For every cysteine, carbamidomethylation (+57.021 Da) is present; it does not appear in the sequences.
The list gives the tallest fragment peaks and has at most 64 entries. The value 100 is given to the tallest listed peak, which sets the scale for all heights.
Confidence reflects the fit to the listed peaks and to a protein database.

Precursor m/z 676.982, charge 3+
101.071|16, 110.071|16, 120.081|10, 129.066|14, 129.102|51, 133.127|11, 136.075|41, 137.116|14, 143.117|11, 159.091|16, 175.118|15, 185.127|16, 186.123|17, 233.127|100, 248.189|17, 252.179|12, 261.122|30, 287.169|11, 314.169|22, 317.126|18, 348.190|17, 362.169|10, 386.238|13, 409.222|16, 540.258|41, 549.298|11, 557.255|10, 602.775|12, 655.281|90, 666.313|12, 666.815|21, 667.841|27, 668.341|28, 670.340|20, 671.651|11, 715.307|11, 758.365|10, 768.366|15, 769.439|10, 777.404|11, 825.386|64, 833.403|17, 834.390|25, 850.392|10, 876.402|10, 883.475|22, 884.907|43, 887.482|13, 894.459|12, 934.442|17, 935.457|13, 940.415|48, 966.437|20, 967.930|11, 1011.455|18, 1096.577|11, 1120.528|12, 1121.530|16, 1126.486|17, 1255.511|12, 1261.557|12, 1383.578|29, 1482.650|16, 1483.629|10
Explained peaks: y1 (175.118), y3 (409.222), y4 (540.258), y5 (655.281), y6 (768.366), y7 (825.386), y8 (940.415), y9 (1011.455), y10 (1126.486), y11 (1255.511), y13 (1383.578), y14 (1482.650), y16(2+) (834.390), y17(2+) (884.907), y18(2+) (966.437), b2 (261.122), b3 (362.169), b12(2+) (602.775), b13 (1261.557), y17-NH3(2+) (876.402), a2 (233.127), int. GA-CO (101.071), int. GA (129.066), int. GK (186.123), int. TGK (287.169), int. TGKV (386.238), imm. Y (136.075)
Top candidate: PYTGKVGAEDADGIDMAYR (99%)
Mods: none; Theoretical neutral mass: 2027.9259 Da; Matched intensity: 57%; Neutral mass: 2027.924 Da; Order not shown by the fragments: G4-K5, G7-A8, A17-Y18

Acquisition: This sample is of Homo sapiens origin. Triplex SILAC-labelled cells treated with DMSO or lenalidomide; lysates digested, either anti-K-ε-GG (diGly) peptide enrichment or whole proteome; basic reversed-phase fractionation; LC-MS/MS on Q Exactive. Conditions of this sample: extract: whole proteome; method: triplex SILAC (light/medium/heavy), basic reversed-phase fractionation, Q Exactive; silac mix: light lenalidomide 1 uM, medium lenalidomide 10 uM, heavy DMSO; fraction: 20. Digested with trypsin. The peptide ions were fragmented by HCD.